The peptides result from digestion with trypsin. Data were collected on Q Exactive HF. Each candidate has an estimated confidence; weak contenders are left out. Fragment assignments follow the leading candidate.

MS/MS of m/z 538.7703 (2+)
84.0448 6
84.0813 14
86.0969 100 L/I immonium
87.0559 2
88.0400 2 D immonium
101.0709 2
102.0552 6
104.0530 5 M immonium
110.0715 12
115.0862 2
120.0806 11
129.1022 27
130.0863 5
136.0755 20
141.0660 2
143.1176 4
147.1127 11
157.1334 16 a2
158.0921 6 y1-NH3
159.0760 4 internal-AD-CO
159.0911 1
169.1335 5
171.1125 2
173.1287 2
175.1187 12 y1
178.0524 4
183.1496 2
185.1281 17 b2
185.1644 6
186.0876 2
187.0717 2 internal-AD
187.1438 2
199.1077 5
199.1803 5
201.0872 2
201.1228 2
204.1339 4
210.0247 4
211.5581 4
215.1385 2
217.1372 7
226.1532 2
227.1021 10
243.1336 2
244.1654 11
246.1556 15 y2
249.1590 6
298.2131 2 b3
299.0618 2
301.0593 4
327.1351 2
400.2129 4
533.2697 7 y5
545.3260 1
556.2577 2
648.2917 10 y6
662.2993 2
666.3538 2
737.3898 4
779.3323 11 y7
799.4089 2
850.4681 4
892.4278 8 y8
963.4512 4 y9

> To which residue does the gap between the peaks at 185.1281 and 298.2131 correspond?
The separation is 113.0850, consistent with leucine or isoleucine (L/I) at residue mass 113.0841.

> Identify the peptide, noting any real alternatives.
IAIMDTADAR
Confidence in the match: 90%

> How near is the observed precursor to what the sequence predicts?
Expected m/z 538.7739; deviation -6.6 ppm.